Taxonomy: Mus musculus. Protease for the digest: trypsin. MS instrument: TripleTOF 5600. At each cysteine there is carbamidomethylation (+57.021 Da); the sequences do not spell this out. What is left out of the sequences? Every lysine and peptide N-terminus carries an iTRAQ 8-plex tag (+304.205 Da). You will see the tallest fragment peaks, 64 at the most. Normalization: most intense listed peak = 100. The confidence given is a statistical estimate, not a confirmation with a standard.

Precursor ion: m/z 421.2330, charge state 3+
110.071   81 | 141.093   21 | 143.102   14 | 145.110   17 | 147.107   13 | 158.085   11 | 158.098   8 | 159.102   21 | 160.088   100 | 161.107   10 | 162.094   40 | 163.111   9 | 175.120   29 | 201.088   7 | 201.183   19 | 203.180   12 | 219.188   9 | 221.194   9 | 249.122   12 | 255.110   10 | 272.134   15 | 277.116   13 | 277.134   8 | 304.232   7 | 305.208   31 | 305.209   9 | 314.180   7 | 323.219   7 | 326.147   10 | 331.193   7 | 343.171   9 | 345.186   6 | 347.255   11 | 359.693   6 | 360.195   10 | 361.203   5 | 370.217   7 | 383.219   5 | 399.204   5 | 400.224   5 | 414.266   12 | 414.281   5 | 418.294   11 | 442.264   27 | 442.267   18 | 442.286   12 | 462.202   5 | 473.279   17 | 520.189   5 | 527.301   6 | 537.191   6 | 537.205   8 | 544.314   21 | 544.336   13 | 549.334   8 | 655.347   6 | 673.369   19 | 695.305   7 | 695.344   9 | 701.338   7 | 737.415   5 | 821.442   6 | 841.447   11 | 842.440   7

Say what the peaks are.
y1+ 175.120
y3+ 360.195
y4+ 473.279
y5+ 544.314
y6+ 673.369
b1+ 442.267
b3++ 359.693
y2-NH3+ 272.134
y3-NH3+ 343.171
y5-NH3+ 527.301
y6-H2O+ 655.347
a1+ 414.281
H immonium 110.071
tag ion 305.209

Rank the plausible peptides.
* HFEALANR | 0.99

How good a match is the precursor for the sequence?
Since the calculated m/z is 421.2367, the error works out to -8.7 ppm.

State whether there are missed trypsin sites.
No site was missed.